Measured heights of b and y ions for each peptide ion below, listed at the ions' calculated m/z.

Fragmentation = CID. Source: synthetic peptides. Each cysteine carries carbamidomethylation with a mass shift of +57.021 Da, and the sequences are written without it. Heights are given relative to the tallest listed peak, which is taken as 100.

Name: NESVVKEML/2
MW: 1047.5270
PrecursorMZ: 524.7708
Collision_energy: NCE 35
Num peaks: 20
244.093 15 b2
263.142 4 y2
310.178 1 y5^2
329.182 1 b6^2
331.125 4 b3
359.712 2 y6^2
392.185 3 y3
403.228 14 y7^2
430.193 6 b4
459.223 100 b8^2
467.749 33 y8^2
520.280 1 y4
529.262 1 b5
619.348 26 y5
657.357 3 b6
718.417 9 y6
786.399 11 b7
805.449 44 y7
917.440 27 b8
934.491 1 y8

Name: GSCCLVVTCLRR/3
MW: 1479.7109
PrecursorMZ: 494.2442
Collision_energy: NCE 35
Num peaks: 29
145.061 2 b2
166.114 1 y2^2
175.119 2 y1
222.656 1 y3^2
302.671 3 y4^2
305.091 3 b3
331.220 1 y2
353.195 9 y5^2
402.729 22 y6^2
452.263 38 y7^2
465.122 4 b4
508.805 25 y8^2
578.206 3 b5
588.821 75 y9^2
604.335 2 y4
653.807 2 b11^2
668.836 100 y10^2
677.275 3 b6
705.382 1 y5
712.352 2 y11^2
776.343 1 b7
804.451 1 y6
877.391 1 b8
903.519 1 y7
1016.603 1 y8
1037.421 1 b9
1176.634 1 y9
1306.606 1 b11
1336.665 1 y10

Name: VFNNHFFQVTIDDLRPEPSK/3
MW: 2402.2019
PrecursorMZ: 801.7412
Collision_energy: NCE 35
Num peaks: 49
234.145 1 y2
247.144 1 b2
331.198 25 y3
357.201 1 y6^2
361.187 2 b3
413.743 50 y7^2
453.716 1 b7^2
460.240 1 y4
471.256 14 y8^2
475.230 2 b4
517.746 4 b8^2
528.770 5 y9^2
557.293 15 y5
567.280 6 b9^2
585.312 9 y10^2
612.289 14 b5
617.804 6 b10^2
635.836 19 y11^2
674.346 3 b11^2
685.370 16 y12^2
749.399 4 y13^2
759.357 16 b6
822.933 30 y14^2
826.478 20 y7
845.915 1 b14^2
896.467 55 y15^2
906.426 9 b7
923.965 34 b15^2
941.505 16 y8
972.492 3 b16^2
1022.018 20 y17^2
1034.484 13 b8
1037.013 100 b17^2
1056.532 35 y9
1079.040 41 y18^2
1133.553 15 b9
1152.574 5 y19^2
1169.616 14 y10
1234.600 4 b10
1270.664 15 y11
1347.684 3 b11
1369.732 4 y12
1462.711 8 b12
1497.791 1 y13
1577.738 15 b13
1644.859 2 y14
1690.822 1 b14
1791.928 1 y15
1846.923 1 b15